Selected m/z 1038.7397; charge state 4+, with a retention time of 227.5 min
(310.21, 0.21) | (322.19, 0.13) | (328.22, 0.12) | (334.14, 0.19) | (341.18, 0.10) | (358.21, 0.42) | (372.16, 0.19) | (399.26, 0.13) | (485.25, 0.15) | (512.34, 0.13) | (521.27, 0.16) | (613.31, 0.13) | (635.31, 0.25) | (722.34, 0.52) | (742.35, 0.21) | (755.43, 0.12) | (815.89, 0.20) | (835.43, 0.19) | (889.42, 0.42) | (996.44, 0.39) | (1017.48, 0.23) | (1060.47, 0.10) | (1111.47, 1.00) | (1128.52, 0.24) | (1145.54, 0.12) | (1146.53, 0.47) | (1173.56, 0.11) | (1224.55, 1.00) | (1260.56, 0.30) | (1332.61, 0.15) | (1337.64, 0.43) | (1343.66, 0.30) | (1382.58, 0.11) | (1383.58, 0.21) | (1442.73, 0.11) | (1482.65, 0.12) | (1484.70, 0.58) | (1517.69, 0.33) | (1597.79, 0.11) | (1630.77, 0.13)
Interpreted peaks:
322.19  y2 +FR
485.25  y3 +Y
613.31  y4 +Q
742.35  y5 +E
889.42  y6 +F
1017.48  y7 +Q
1145.54  y8 +Q
1260.56  y9 +D
328.22  b3 +LTI
1128.52  y8-NH3
310.21  b3-H2O
1597.79  b16-H2O
Possible sequences: {"LTIVDTPGFGDAVNNTEC[Carboxymethyl]WKPVAEYIDQQFEQYFR": "90%"}
Elemental formula: C188H271N45O60S
Monoisotopic mass: 4150.9259 Da
Intensity explained: 22%
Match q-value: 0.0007
Neutral mass: 4150.930 Da
Order not shown by the fragments: L1-I3, V4-I26, F34-R35
Likely interfering peptide: LLTALNEC[Carboxymethyl]TEWGQIFILDC[Carboxymethyl]LSNYNPK, 3+, precursor 1038.83. Ions: y3 358.21, b5 512.34, y4 521.27, y5 635.31, y6 722.34, b7 755.43, y7 835.43, y8 996.44, y9 1111.47, b10 1146.53, y10 1224.55, b11 1332.61, y11 1337.64, y12 1484.70, b13 1517.69, b14 1630.77

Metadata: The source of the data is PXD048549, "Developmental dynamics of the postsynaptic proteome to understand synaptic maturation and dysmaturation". Species listed for the study: Callithrix jacchus and Mus musculus. The study tracks how the protein composition of the postsynaptic density changes during brain development in mice (2 to 12 weeks) and common marmosets (0 to 24 months) using label-free proteomics of purified postsynaptic density fractions. This dataset holds a single marmoset brain run, so it supports no within-dataset comparison. Conditions of this sample: health: normal; time: adult; extract: postsynaptic density fraction. Enzyme used for proteolysis: trypsin. Acquisition: HCD on Q Exactive HF-X.